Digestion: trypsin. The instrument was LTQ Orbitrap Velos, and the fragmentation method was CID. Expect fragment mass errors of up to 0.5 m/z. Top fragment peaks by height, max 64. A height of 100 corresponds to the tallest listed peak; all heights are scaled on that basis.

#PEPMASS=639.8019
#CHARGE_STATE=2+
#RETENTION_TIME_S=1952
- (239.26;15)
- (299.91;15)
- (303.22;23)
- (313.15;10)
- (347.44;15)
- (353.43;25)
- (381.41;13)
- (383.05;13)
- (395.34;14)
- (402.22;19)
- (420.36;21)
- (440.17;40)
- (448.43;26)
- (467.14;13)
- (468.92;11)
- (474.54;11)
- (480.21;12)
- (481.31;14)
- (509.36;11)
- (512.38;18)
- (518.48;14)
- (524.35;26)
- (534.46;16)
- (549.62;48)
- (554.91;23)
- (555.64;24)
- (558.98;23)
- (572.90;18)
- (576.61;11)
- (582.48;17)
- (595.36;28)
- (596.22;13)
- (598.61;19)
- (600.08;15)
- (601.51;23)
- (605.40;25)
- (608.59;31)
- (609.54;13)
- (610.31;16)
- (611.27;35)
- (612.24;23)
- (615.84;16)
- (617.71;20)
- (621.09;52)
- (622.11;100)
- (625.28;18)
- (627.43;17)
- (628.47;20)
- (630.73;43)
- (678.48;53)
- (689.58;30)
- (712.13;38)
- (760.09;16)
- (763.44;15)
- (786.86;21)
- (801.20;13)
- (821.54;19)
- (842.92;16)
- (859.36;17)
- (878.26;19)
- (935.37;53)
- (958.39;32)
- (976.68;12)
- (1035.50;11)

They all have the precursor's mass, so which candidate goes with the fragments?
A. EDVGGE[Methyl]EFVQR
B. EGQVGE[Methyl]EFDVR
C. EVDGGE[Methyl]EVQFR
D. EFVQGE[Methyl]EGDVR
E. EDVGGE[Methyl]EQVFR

The answer is EDVGGE[Methyl]EFVQR, option A. Ion matches (b and y): 10 for A, 0 for B, 7 for C, 0 for D and 7 for E.

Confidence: 0.90
Ion assignments:
ion	m/z
y2	303.22
y3	402.22
y7++ or b5-H2O	440.17
y4	549.62
b6	601.51
precursor-H2O++	630.73
y5	678.48
y6	821.54
b8-H2O	859.36
y8	935.37
b9	976.68